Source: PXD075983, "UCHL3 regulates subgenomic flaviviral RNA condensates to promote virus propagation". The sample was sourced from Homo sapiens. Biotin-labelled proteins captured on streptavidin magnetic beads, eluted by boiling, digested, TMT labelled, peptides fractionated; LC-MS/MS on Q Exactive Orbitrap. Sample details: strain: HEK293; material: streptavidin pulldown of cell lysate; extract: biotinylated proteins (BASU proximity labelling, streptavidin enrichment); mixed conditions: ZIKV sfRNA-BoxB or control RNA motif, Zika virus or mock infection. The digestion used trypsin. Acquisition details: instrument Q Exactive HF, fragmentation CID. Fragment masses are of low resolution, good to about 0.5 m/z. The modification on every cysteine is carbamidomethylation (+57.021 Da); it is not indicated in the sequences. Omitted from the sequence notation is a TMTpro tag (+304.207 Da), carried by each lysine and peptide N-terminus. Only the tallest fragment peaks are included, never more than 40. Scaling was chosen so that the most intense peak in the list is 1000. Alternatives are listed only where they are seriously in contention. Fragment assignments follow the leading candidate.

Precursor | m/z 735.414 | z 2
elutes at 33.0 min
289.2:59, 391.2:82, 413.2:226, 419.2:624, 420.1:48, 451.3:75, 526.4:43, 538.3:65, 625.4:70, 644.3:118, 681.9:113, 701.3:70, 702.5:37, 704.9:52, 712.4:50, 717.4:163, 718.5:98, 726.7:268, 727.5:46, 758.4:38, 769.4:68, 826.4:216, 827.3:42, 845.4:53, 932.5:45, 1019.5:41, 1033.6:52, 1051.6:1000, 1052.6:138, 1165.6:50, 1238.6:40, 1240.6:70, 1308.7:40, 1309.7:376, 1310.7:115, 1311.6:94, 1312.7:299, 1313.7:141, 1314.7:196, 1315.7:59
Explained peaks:
391.2: a1
419.2: b1
420.1: b1 isotope
451.3: y1
526.4: y8^2
538.3: y2
625.4: y3
644.3: b3
701.3: b4
712.4: y4
726.7: p-H2O^2
758.4: b5
769.4: y5
826.4: y6
845.4: b6
932.5: b7
1019.5: b8
1033.6: y8-H2O
1051.6: y8
1052.6: y8 isotope
Match: NPQGGSSSK - confident
Mods: only the fixed ones
Calculated mass: 1468.8131 Da
Bond coverage: 7 of 8
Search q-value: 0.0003
Source protein: Insulin receptor substrate 4 (IRS4, O14654)
Taxon: Homo sapiens
Measured neutral mass: 1468.813 Da
Order taken from the database: P2-Q3